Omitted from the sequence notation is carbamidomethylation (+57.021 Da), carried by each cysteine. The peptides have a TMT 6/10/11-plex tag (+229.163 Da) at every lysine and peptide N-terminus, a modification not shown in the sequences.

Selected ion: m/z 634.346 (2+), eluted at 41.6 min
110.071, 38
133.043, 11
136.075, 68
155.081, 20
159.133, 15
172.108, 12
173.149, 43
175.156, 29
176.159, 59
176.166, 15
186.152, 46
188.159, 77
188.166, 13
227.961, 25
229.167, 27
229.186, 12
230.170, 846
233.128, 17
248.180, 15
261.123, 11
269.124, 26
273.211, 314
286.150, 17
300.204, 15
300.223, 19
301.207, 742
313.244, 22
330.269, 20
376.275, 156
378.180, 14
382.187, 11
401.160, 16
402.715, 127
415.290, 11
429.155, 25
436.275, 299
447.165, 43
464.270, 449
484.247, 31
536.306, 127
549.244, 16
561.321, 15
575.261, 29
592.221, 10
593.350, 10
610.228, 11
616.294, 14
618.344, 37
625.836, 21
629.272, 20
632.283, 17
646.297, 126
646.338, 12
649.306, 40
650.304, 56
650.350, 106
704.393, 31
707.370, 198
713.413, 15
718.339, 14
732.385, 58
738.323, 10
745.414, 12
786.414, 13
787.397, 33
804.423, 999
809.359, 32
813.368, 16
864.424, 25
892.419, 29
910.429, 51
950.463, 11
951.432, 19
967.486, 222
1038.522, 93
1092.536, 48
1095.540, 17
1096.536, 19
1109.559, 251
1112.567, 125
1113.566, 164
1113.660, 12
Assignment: AYPGNCK, very strong
Modifications: only the fixed ones | Molecular formula: C50[13C]8H92N12[15N]2O15S | Bonds covered: 6 of 6 | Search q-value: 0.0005 | Protein match: Apolipophorins (apolpp, Q9V496) | Residues: 2805-2811 | Organism: Drosophila melanogaster | Observed mass: 1266.677 Da | Order not fixed by the main ion series: none
Ions assigned:
804.423	y5
230.170	intact tag
301.207	b1
464.270	b2
273.211	a1
436.275	a2
967.486	y6
707.370	y4
376.275	y1
536.306	y2
402.715	y5++
650.350	y3
136.075	immonium Y
732.385	b5
618.344	b4
787.397	y5-NH3
484.247	y6++
704.393	a5
892.419	b6
269.124	PGN internal
864.424	a6
429.155	PGNC internal
625.836	prec-NH3++
155.081	PG internal
233.128	YP-CO internal
561.321	b3
261.123	YP internal
133.043	immonium C(cam)
950.463	y6-NH3

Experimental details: Taxon: Drosophila melanogaster. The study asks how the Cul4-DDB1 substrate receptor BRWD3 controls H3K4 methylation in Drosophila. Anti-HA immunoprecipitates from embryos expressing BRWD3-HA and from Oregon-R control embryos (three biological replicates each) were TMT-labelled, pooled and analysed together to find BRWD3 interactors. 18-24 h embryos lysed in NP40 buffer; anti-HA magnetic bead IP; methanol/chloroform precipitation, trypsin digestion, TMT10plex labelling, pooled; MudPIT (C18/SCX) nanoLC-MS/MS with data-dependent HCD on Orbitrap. Conditions of this sample: material: embryos; time: 18-24 h after egg laying; extract: anti-HA immunoprecipitation; mixed conditions: BRWD3-HA IP and Oregon-R control IP, 3 replicates each. Enzymatic digestion was performed using trypsin. Instrument: Orbitrap Fusion, HCD.